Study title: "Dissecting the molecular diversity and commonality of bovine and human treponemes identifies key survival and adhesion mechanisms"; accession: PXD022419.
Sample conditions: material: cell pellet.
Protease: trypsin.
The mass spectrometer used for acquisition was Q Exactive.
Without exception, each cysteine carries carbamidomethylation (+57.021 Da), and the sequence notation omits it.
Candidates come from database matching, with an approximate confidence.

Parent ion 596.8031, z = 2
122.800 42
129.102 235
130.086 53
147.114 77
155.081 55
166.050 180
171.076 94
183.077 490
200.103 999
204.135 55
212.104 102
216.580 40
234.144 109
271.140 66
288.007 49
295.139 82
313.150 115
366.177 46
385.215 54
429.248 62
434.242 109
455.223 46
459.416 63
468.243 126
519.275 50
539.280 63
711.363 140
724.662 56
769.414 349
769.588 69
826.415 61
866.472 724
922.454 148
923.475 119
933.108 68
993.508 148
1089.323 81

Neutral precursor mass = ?
The m/z less the proton mass (1.00728), all multiplied by 2, is 1191.592 Da.

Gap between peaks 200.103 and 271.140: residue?
Gap: 71.037 | Match: alanine (A) | Residue mass: 71.037

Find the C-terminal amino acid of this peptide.
Lysine [K].

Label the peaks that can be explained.
y1 +K at 147.114, y2 +S at 234.144, y4 +SF at 468.243, y5 +A at 539.280, y7 +TA at 711.363, y9 +PN at 922.454, y10 +A at 993.508, b2 +AQ at 200.103, b3 +A at 271.140, y1-H2O at 129.102, y1-NH3 at 130.086, b2-NH3 at 183.077, internal-PN at 212.104, internal-PNT-H2O at 295.139, internal-PNT at 313.150, internal-PNTAA at 455.223

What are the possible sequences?
AQAPNTAASFSK
Confidence: 99%

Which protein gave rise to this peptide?
Cytochrome C biogenesis protein transmembrane domain-containing protein (HMPREF9195_01663, A0AA87NQG1, Treponema medium), residues 120 to 131.

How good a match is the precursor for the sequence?
Compared with the calculated m/z (596.8015), the error amounts to +2.7 ppm.